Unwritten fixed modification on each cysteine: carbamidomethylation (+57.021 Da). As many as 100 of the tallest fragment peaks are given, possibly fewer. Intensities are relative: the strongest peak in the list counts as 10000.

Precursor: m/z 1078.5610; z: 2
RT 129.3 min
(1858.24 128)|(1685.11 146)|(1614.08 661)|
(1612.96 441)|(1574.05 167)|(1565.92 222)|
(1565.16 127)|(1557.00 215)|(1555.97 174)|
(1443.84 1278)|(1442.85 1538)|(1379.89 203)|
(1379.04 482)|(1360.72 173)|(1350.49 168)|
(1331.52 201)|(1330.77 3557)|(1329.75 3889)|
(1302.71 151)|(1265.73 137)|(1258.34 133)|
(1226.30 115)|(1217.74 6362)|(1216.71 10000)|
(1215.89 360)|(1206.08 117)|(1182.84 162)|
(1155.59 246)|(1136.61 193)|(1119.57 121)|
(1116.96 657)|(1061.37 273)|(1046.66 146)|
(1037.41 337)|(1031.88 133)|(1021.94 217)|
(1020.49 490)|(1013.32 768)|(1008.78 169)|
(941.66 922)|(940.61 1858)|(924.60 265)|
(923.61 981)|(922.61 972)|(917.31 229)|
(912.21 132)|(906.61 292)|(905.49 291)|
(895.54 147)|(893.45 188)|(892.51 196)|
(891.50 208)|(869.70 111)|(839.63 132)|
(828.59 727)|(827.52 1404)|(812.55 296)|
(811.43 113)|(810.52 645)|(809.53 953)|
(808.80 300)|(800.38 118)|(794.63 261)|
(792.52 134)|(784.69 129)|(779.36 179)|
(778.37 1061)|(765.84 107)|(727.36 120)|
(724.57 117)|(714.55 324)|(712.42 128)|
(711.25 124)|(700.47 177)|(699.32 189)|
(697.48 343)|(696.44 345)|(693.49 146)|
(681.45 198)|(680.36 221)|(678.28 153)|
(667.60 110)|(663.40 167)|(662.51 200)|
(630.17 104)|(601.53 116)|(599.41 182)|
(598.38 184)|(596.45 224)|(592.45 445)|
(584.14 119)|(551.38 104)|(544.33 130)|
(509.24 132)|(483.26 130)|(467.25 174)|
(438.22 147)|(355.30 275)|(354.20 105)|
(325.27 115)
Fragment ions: 592.45 y4; 778.37 y6; 891.50 y7; 1020.49 y8; 1216.71 y10; 1329.75 y11; 1442.85 y12; 1612.96 y14; 906.61 y16^2; 714.55 b7; 827.52 b8; 940.61 b9; 696.44 b7-18; 809.53 b8-18; 922.61 b9-18; 923.61 b9-17; 779.36 y6+i; 828.59 b8+i; 924.60 b9-17+i; 941.66 b9+i; 1217.74 y10+i; 1330.77 y11+i; 1443.84 y12+i
Peptide: TQDQAGLIIPVEISVYEDR[Label:13C(6)15N(4)], confident, 99%
Modifications: a heavy SILAC label on R19 | Monoisotopic mass: 2155.1036 Da | Mass error: +1.8 ppm | Share of listed intensity explained: 71% | Backbone bonds with an ion: 9 of 18 | Source protein: Large ribosomal subunit protein uL11 (rplK, P0A0F1) | Order taken from the database: T1-D3, Q4-A5, G6-L7, P10-V11, S14-V15, Y16-R19

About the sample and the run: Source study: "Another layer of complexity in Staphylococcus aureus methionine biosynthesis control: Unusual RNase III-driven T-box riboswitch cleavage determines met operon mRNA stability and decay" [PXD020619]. The origin of the sample is Staphylococcus aureus subsp. aureus str. Newman. Digestion enzyme: trypsin. Fragmentation type: CID. Expect fragment mass errors of up to 0.5 m/z.